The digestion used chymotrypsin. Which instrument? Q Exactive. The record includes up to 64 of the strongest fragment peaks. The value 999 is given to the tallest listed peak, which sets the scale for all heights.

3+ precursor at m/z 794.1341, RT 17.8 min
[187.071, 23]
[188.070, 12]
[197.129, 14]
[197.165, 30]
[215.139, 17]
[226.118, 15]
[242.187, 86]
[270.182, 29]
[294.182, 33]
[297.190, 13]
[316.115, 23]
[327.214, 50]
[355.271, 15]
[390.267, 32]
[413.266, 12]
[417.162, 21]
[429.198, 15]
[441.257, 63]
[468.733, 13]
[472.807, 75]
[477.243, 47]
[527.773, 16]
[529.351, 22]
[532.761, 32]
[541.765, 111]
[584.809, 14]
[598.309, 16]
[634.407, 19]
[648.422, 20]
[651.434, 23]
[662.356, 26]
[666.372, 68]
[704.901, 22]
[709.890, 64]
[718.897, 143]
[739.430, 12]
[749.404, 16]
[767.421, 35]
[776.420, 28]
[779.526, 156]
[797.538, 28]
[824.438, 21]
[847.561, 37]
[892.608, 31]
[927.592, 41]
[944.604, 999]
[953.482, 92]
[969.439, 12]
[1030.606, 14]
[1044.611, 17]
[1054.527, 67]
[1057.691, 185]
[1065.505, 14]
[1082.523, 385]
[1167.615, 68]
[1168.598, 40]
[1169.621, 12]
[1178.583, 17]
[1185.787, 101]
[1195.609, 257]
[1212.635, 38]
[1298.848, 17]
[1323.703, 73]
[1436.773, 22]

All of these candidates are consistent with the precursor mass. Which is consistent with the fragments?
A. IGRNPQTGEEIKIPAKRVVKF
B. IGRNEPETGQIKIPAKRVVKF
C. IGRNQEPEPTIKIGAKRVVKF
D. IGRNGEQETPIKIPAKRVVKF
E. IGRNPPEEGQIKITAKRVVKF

Candidate A, IGRNPQTGEEIKIPAKRVVKF. Matched b and y ions per candidate: 23 for A, 21 for B, 7 for C, 21 for D and 7 for E.

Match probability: 99%
Identified fragments:
187.071: internal GE
197.129: y3++
226.118: internal PQ
242.187: internal IK
294.182: y2
297.190: internal PAK
316.115: internal GEE
327.214: b3
355.271: internal IKI
413.266: a4
417.162: internal TGEE
429.198: internal GEEI
441.257: b4
468.733: b9-NH3++
472.807: y8++
477.243: b9++
529.351: y9++
532.761: b10-H2O++
541.765: b10++
598.309: b11++
648.422: y5
651.434: internal PAKRVV
662.356: b12++
666.372: b6
709.890: b13-H2O++
718.897: b13++
749.404: b7-H2O
767.421: b7
824.438: b8
847.561: y7
944.604: y8
953.482: b9
1054.527: a10
1057.691: y9
1065.505: b10-NH3
1082.523: b10
1167.615: a11
1178.583: b11-NH3
1185.787: y10
1195.609: b11
1323.703: b12